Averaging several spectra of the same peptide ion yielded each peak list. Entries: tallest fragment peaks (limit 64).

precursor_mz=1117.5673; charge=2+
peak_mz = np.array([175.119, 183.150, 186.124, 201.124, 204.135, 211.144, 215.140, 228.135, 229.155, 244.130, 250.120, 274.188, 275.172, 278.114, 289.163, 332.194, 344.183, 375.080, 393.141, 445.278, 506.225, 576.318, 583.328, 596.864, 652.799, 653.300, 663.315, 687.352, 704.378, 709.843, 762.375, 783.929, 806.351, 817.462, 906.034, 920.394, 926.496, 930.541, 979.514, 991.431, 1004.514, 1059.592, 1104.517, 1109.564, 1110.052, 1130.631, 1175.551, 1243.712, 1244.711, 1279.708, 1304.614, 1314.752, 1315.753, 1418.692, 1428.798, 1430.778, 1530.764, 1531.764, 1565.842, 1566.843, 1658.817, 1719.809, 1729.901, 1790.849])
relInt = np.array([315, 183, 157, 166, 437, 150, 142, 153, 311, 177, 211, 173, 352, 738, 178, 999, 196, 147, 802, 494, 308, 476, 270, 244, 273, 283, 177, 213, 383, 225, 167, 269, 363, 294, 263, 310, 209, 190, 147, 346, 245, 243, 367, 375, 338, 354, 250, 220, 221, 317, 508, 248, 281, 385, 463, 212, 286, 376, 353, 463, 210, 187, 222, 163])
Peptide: NYDIYHNALAELIQMLGAGK
Confidence: near certain, 99%
Runners-up: -
Molecular formula: C100H156N26O30S
Calculated mass: 2233.1201 Da
Matched intensity: 62%
Labelled peaks:
* 204.14 = y2
* 275.17 = y3
* 332.19 = y4
* 445.28 = y5
* 576.32 = y6
* 704.38 = y7
* 817.46 = y8
* 930.54 = y9
* 1059.59 = y10
* 1130.63 = y11
* 1243.71 = y12
* 1314.75 = y13
* 1428.80 = y14
* 1565.84 = y15
* 278.11 = b2
* 393.14 = b3
* 506.23 = b4
* 806.35 = b6
* 920.39 = b7
* 991.43 = b8
* 1104.52 = b9
* 1175.55 = b10
* 652.80 = b11 2+
* 1530.76 = b13
* 1658.82 = b14
* 186.12 = y2-H2O
* 687.35 = y7-NH3
* 250.12 = a2
* 653.30 = b11 2+ M+1
* 1244.71 = y12 M+1
* 1315.75 = y13 M+1
* 1531.76 = b13 M+1
* 1566.84 = y15 M+1

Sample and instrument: The material is from Escherichia coli. The technique used to fragment the peptides was HCD.